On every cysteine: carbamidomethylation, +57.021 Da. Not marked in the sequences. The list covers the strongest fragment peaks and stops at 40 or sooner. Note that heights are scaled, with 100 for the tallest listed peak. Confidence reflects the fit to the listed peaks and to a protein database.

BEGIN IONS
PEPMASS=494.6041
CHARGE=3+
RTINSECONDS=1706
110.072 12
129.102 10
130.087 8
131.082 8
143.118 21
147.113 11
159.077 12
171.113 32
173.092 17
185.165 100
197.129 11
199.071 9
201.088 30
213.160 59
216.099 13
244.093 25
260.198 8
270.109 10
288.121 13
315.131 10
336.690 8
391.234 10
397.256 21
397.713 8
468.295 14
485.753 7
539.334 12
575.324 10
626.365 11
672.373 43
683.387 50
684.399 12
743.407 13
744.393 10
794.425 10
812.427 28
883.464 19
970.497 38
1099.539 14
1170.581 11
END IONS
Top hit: VLVAESAEGSAAHLK
Chance of being right: 0.99
Close rivals: nothing close
Modified residues: none
Elemental formula: C64H108N18O22
Theoretical neutral mass: 1480.7886 Da
Precursor error: +1.3 ppm
Matched intensity: 79%
Backbone bonds with an ion: 13 of 14
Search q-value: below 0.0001
Neutral mass: 1480.790 Da
Residues the ladder does not order: V1-L2
Fragment ions:
147.113	y1
260.198	y2
397.256	y3
468.295	y4
539.334	y5
626.365	y6
683.387	y7
812.427	y8
883.464	y9
970.497	y10
485.753	y10 2+
1099.539	y11
1170.581	y12
213.160	b2
129.102	y1-H2O
130.087	y1-NH3
794.425	y8-H2O
397.713	y8-H2O 2+
185.165	a2
131.082	internal SA-CO
143.118	internal VA-CO
159.077	internal SA
171.113	internal VA
173.092	internal AE-CO
201.088	internal AE
216.099	internal GSA
270.109	internal AES-H2O
288.121	internal AES
110.072	imm. H
Probable co-eluting peptide: NEAPPSPFK (2+, m/z 493.75): b2 244.093, b3 315.131, y3 391.234, y5 575.324, y6 672.373, y7 743.407

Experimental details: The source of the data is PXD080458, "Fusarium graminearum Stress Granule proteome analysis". Organism of origin: Fusarium graminearum. Recorded for this sample: extract: stress granule-enriched fraction. Digestion protease: trypsin. The instrument used was Q Exactive.